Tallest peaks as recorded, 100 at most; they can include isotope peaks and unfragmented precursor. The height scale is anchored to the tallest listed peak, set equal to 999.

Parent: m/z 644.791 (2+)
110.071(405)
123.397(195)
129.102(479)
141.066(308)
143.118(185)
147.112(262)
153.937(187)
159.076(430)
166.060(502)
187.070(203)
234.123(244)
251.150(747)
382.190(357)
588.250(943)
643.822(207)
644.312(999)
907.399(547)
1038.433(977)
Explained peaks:
* 110.071 = immonium H
* 129.102 = y1-H2O
* 147.112 = y1
* 251.150 = b2
* 382.190 = b3
* 588.250 = y11^2
* 907.399 = y9
* 1038.433 = y10
Peptide call: IHMGNCAENTAK
Estimated probability: 0.90
Alternative assignments: none
Modifications: none | Monoisotopic mass: 1287.5700 Da | Cleavages seen: 4 of 11 | Species: Mus musculus | Precursor neutral mass: 1287.567 Da | Residues whose order the peaks leave open: G4-A11

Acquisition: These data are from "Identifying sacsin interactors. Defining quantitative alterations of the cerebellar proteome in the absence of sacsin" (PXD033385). Species in the dataset: Homo sapiens and Mus musculus. Recorded for this sample: strain: C57BL/6; material: cerebellum; genotype: wild type; extract: whole tissue lysate (8 M urea); method: Orbitrap Exploris 480. Proteolysis was carried out with trypsin. How were the ions fragmented? By HCD.